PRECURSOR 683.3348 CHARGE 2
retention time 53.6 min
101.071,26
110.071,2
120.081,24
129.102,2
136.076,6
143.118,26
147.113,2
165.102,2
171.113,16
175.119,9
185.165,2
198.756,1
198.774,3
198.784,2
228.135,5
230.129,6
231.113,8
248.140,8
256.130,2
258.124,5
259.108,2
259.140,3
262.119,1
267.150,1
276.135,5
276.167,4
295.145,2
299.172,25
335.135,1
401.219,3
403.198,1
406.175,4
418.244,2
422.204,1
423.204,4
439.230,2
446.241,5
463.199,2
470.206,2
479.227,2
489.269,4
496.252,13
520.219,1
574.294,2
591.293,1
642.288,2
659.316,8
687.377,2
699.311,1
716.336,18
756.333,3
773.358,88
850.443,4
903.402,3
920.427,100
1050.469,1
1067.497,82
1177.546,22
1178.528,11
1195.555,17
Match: AVQFFGGYGYTR
Match confidence: firm, 99%
Elemental formula: C65H88N16O17
Theoretical neutral mass: 1364.6513 Da
Mass error: +2.7 ppm
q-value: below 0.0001
Protein match: Cyclohex-1-ene-1-carbonyl-CoA dehydrogenase (bcd, A0A0B7GY05)
Precursor neutral mass: 1364.655 Da
Residues the ladder does not order: A1-V2
Ion assignments:
920.427 y8
773.358 y7
1067.497 y9
143.118 a2
101.071 imm(Q)
299.172 b3
120.081 imm(F)
1177.546 y10-H2O
716.336 y6
1195.555 y10
171.113 b2
496.252 y4
1178.528 y10-NH3
175.119 y1
659.316 y5
248.140 internal-QF-CO
136.076 imm(Y)
276.135 internal-QF
228.135 internal-VQ
446.241 b4
276.167 y2
423.204 internal-QFF
259.140 y2-NH3
756.333 y7-NH3
903.402 y8-NH3
479.227 y4-NH3
439.230 y3
295.145 internal-FF
418.244 a4
642.288 y5-NH3
267.150 internal-FF-CO
335.135 internal-GGYG
262.119 internal-FGG
1050.469 y9-NH3
422.204 y3-NH3
699.311 y6-NH3

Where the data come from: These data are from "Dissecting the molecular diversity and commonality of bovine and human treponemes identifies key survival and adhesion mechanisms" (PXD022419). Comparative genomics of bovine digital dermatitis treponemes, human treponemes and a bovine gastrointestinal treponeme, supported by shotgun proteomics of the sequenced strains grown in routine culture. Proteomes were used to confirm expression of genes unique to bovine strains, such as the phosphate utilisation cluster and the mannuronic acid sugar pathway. The sample: organism: Treponema phagedenis; material: cell pellet. The proteins had been digested by trypsin. Run on Q Exactive.